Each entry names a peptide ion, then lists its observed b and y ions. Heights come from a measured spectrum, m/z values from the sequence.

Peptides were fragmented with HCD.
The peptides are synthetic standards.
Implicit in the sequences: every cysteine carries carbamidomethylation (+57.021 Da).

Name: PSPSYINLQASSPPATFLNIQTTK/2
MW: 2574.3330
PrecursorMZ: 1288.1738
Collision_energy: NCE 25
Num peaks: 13
349.2082 18 y3+
477.2667 17 y4+
645.3243 44 b6+
759.3672 10 b7+
872.4512 15 b8+
1000.5098 17 b9+
1071.5470 15 b10+
1158.5790 32 b11+
1245.6110 70 b12+
1330.7366 100 y12+
1417.7686 16 y13+
1504.8005 33 y14+
1575.8376 33 y15+

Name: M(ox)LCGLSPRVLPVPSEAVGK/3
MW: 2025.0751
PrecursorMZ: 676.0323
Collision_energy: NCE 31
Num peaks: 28
147.1128 12 y1+
204.1343 23 y2+
261.1267 24 b2+
303.2027 9 y3+
344.1872 10 y7++
374.2398 7 y4+
421.1574 14 b3+
442.2478 5 y9++
466.2281 4 b8++
478.1789 2 b4+
503.2824 2 y5+
515.7623 7 b9++
572.3043 6 b10++
590.3144 4 y6+
591.2629 2 b5+
620.8307 3 b11++
670.3649 12 b12++
674.9010 11 y13++
687.3672 40 y7+
718.4170 21 y14++
774.9590 6 y15++
786.4356 3 y8+
803.4698 41 y16++
883.4851 100 y17++
883.4883 100 y9+
940.0271 10 y18++
1143.6013 3 b10+
1339.7225 3 b12+

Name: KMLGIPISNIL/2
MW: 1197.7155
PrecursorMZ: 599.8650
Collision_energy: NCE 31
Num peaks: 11
132.1019 11 y1+
245.1860 12 y2+
320.6962 12 b6++
373.2268 6 b3+
543.3323 84 b5+
640.3851 8 b6+
656.3978 25 y6+
753.4691 18 b7+
840.5012 14 b8+
954.5441 100 b9+
1067.6282 9 b10+

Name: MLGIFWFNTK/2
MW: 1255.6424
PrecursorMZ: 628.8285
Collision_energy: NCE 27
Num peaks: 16
147.1128 2 y1+
245.1318 34 b2+
248.1605 1 y2+
302.1533 34 b3+
362.2034 7 y3+
415.2374 7 b4+
421.7134 5 y6++
509.2718 13 y4+
562.3058 1 b5+
563.3082 4 y9++
695.3511 25 y5+
748.3851 1 b6+
842.4196 75 y6+
955.5036 9 y7+
1012.5251 100 y8+
1125.6091 16 y9+

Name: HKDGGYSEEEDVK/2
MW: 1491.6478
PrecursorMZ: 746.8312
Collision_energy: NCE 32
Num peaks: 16
147.1128 46 y1+
246.1812 80 y2+
266.1612 67 b2+
361.2082 18 y3+
381.1881 10 b3+
490.2508 11 y4+
619.2933 11 y5+
624.2442 57 b11++
678.3017 42 y12++
835.3680 16 y7+
1112.4742 33 y10+
1132.4541 11 b10+
1227.5012 100 y11+
1247.4811 59 b11+
1346.5496 14 b12+
1355.5962 36 y12+

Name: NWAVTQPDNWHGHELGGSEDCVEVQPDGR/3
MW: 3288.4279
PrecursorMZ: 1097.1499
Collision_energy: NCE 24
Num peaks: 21
175.1190 7 y1+
232.1404 26 y2+
301.1295 43 b2+
372.1666 65 b3+
444.2201 22 y4+
471.2350 27 b4+
572.2787 27 y5+
572.2827 27 b5+
671.3471 8 y6+
700.3413 12 b6+
970.9238 12 y18++
1059.4888 18 y9+
1189.5144 16 y21++
1295.5542 100 y23++
1359.5835 16 y24++
1359.5856 16 b24++
1410.1073 72 y25++
1423.6147 18 b25++
1459.6416 34 y26++
1495.1602 24 y27++
1504.6333 7 y14+

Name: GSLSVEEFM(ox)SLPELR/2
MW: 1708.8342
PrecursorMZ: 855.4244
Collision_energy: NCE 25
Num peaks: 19
175.1190 9 y1+
258.1448 7 b3+
288.2030 8 y2+
345.1768 9 b4+
444.2453 7 b5+
514.2984 100 y4+
627.3824 6 y5+
683.3396 5 y11++
702.3304 6 b7+
714.4145 16 y6+
849.3989 9 b8+
861.4499 17 y7+
996.4343 5 b9+
1008.5182 25 y8+
1083.4663 5 b10+
1137.5609 18 y9+
1196.5504 11 b11+
1266.6035 30 y10+
1365.6719 6 y11+

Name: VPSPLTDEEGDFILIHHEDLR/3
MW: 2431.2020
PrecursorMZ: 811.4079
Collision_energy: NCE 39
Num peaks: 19
175.1190 27 y1+
197.1284 17 b2+
284.1605 5 b3+
288.2030 100 y2+
335.1694 3 y5++
403.2299 7 y3+
403.6988 7 y6++
532.2725 11 y4+
669.3315 31 y5+
797.4046 2 y13++
806.3904 52 y6+
919.4744 31 y7+
969.9633 2 y16++
1032.5585 23 y8+
1140.5055 5 b11+
1145.6426 9 y9+
1292.7109 9 y10+
1464.7594 6 y12+
1722.8446 2 y14+

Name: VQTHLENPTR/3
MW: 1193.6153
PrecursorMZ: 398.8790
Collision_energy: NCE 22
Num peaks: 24
175.1190 3 y1+
187.1133 10 y3++
228.1343 15 b2+
233.6241 1 b4++
244.1348 2 y4++
276.1666 3 y2+
290.1661 2 b5++
329.1819 1 b3+
354.6874 6 b6++
365.1981 2 y6++
373.2194 24 y3+
411.7089 4 b7++
433.7276 16 y7++
466.2408 7 b4+
484.2514 100 y8++
487.2623 21 y4+
510.7591 1 b9++
548.2807 64 y9++
579.3250 2 b5+
616.3049 15 y5+
708.3675 3 b6+
729.3890 17 y6+
822.4105 2 b7+
866.4479 3 y7+

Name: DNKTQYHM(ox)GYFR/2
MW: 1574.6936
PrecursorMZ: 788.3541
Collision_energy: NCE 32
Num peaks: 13
175.1190 96 y1+
322.1874 33 y2+
358.1721 50 b3+
459.2198 75 b4+
542.2722 100 y4+
609.7717 44 y9++
673.8192 54 y10++
689.3076 51 y5+
730.8406 61 y11++
826.3665 90 y6+
989.4298 76 y7+
1117.4884 77 y8+
1218.5360 76 y9+

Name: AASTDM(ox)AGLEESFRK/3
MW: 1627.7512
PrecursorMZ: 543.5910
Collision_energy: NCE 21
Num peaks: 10
143.0815 19 b2+
147.1128 1 y1+
230.1135 3 b3+
331.1612 2 b4+
518.7747 2 y9++
592.2924 3 y10++
649.8059 16 y11++
700.3297 17 y12++
743.8458 100 y13++
779.3643 7 y14++